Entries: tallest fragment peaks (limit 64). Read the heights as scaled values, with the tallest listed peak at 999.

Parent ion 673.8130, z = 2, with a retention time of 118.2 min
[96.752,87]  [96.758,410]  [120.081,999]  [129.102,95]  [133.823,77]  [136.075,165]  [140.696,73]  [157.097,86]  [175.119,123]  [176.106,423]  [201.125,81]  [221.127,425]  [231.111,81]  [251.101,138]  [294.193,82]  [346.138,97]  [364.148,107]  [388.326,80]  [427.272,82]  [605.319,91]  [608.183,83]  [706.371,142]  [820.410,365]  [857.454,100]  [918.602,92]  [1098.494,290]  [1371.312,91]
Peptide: FTDYNTTSLER
ID confidence: 99%
Modifications: none
Chemical formula: C58H87N15O22
Monoisotopic mass: 1345.6150 Da
Error: -2.6 ppm
Bonds covered: 6 of 10
From protein: RNA polymerase II-associated factor 1 homolog (TRIADDRAFT_33941, B3SDF8)
Location: 33-43
Peak identities:
[96.752,87] [unknown]  [96.758,410] [unknown]  [120.081,999] [immonium F]  [129.102,95] [unknown]  [133.823,77] [unknown]  [136.075,165] [immonium Y]  [140.696,73] [unknown]  [157.097,86] [unknown]  [175.119,123] [y1]  [176.106,423] [unknown]  [201.125,81] [unknown]  [221.127,425] [a2]  [231.111,81] [b2-H2O]  [251.101,138] [unknown]  [294.193,82] [unknown]  [346.138,97] [b3-H2O]  [364.148,107] [b3]  [388.326,80] [unknown]  [427.272,82] [unknown]  [605.319,91] [y5]  [608.183,83] [unknown]  [706.371,142] [y6]  [820.410,365] [y7]  [857.454,100] [unknown]  [918.602,92] [unknown]  [1098.494,290] [y9]  [1371.312,91] [unknown]

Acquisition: The sample is from Trichoplax sp. H2. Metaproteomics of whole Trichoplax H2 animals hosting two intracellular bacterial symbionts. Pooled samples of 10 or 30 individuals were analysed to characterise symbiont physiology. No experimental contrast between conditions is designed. Conditions of this sample: material: whole animals. Digestion enzyme: trypsin. Recorded with HCD fragmentation (instrument: Q Exactive).